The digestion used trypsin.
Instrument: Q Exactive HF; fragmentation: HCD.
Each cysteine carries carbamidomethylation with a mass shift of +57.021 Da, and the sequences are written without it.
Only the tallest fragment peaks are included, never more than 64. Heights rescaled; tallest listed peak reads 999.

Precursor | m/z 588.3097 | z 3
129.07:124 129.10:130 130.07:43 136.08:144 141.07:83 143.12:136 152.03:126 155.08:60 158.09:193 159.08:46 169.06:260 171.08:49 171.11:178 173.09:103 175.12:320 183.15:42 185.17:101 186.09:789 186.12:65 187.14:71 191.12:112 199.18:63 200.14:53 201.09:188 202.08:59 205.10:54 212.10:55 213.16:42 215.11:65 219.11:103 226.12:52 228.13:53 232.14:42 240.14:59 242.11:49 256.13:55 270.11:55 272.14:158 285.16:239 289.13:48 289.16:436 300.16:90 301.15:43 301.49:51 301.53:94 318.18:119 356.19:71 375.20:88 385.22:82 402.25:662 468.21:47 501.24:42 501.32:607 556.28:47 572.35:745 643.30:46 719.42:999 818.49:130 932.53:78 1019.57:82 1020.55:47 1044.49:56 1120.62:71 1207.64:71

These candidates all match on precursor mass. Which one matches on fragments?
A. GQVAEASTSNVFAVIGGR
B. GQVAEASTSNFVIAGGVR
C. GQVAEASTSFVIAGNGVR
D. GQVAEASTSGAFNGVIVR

Select A (GQVAEASTSNVFAVIGGR).

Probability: 99%
Fragment ions: 719.42 -> y7; 186.09 -> b2; 572.35 -> y6; 402.25 -> y4; 501.32 -> y5; 289.16 -> y3; 175.12 -> y1; 169.06 -> b2-NH3; 285.16 -> b3; 158.09 -> a2; 201.09 -> internal-AE; 171.11 -> internal-VA; 272.14 -> y3-NH3; 143.12 -> internal-VA-CO; 818.49 -> y8; 318.18 -> internal-VFA; 191.12 -> internal-FA-CO; 173.09 -> internal-AE-CO; 219.11 -> internal-FA; 185.17 -> internal-VI-CO; 300.16 -> internal-VAE; 141.07 -> internal-AS-H2O; 1019.57 -> y10; 385.22 -> y4-NH3; 932.53 -> y9; 356.19 -> b4; 1207.64 -> y12; 1120.62 -> y11; 215.11 -> y2-NH3; 202.08 -> internal-SN; 1044.49 -> b11; 228.13 -> internal-QV; 200.14 -> internal-QV-CO; 468.21 -> b5-NH3; 556.28 -> b6; 643.30 -> b7; 159.08 -> internal-AS; 301.15 -> internal-SNV; 232.14 -> y2; 213.16 -> internal-VI